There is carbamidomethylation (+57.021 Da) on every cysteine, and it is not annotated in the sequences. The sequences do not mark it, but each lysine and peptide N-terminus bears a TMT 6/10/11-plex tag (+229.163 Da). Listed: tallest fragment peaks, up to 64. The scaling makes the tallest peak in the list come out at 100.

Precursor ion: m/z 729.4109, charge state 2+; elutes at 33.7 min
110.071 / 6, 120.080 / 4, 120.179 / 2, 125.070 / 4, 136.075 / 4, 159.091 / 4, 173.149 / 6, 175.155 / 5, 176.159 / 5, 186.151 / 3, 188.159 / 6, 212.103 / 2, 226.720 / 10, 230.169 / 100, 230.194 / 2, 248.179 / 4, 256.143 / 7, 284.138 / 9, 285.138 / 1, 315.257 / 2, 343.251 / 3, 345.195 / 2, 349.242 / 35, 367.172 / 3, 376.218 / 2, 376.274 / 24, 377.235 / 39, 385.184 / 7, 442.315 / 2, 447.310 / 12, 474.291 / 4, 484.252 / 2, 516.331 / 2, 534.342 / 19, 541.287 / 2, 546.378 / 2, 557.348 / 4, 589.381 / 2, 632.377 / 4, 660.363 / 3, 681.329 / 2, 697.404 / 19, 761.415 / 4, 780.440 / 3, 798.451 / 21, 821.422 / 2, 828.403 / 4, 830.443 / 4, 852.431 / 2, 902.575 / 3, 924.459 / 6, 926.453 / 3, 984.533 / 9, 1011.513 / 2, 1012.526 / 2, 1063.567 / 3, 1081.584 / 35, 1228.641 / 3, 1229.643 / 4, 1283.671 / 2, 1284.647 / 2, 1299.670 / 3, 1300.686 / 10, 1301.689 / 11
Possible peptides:
#1 FPWTYSAK (0.99)
Chemical formula: C66[13C]8H106N12[15N]2O16; Monoisotopic mass: 1456.8120 Da; Explained intensity: 74%; Precursor neutral mass: 1456.807 Da; Stretches of unproven order: none
Assigned peaks: 376.27: y(1), 447.31: y(2), 534.34: y(3), 697.40: y(4), 798.45: y(5), 984.53: y(6), 1081.58: y(7), 541.29: y(7)++, 377.24: b(1), 474.29: b(2), 660.36: b(3), 761.42: b(4), 1011.51: b(6), 516.33: y(3)-H2O, 780.44: y(5)-H2O, 484.25: y(6)-NH3++, 1063.57: y(7)-H2O, 349.24: a(1), 632.38: a(3), 256.14: internal-PW-CO, 284.14: internal-PW, 367.17: internal-PWT-H2O, 385.18: internal-PWT, 120.08: imm(F), 136.08: imm(Y), 159.09: imm(W), 230.17: intact tag, 285.14: internal-PW iso1

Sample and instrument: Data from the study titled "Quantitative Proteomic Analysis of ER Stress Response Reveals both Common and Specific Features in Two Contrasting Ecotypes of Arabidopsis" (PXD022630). Organism of origin: Arabidopsis thaliana. Digestion protease: trypsin. The instrument in this experiment was Q Exactive; ions were fragmented by HCD.